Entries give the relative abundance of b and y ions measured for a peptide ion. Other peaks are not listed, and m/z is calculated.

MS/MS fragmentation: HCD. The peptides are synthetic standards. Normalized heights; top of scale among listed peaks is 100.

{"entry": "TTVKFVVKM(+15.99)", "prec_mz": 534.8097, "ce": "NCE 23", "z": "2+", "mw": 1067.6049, "mz": [166.053,203.103,294.148,393.217,430.266,433.762,492.285,577.334,639.353,676.403,767.448,775.471,866.517,903.566], "intensity": [100.0,19.0,38.0,13.0,8.0,6.0,9.0,8.0,21.0,18.0,12.0,23.0,6.0,13.0], "ion": ["y1","b2","y2","y3","b4","y7++","y4","b5","y5","b6","y6","b7","y7","b8"]}

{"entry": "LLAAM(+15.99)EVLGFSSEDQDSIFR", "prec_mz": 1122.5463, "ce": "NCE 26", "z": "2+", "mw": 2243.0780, "mz": [175.119,227.175,298.213,322.187,369.250,435.271,516.285,522.303,637.330,645.328,744.396,765.389,857.480,880.416,914.502,938.425,973.944,1009.458,1061.570,1066.004,1096.491,1148.602,1183.523,1330.591,1364.677,1387.612,1500.697,1599.765,1728.807], "intensity": [9.0,5.0,8.0,15.0,5.0,3.0,8.0,15.0,8.0,20.0,68.0,11.0,39.0,17.0,17.0,5.0,6.0,19.0,22.0,2.0,29.0,8.0,87.0,28.0,2.0,100.0,49.0,10.0,5.0], "ion": ["y1","b2","b3","y2","b4","y3","b5","y4","y5","b6","b7","y6","b8","y7","b9","y16++","y17++","y8","b10","y19++","y9","b11","y10","y11","b13","y12","y13","y14","y15"]}

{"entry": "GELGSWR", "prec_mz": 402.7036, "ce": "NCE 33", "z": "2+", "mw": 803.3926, "mz": [175.119,187.071,361.198,448.230,505.252,618.336], "intensity": [24.0,31.0,6.0,13.0,100.0,64.0], "ion": ["y1","b2","y2","y3","y4","y5"]}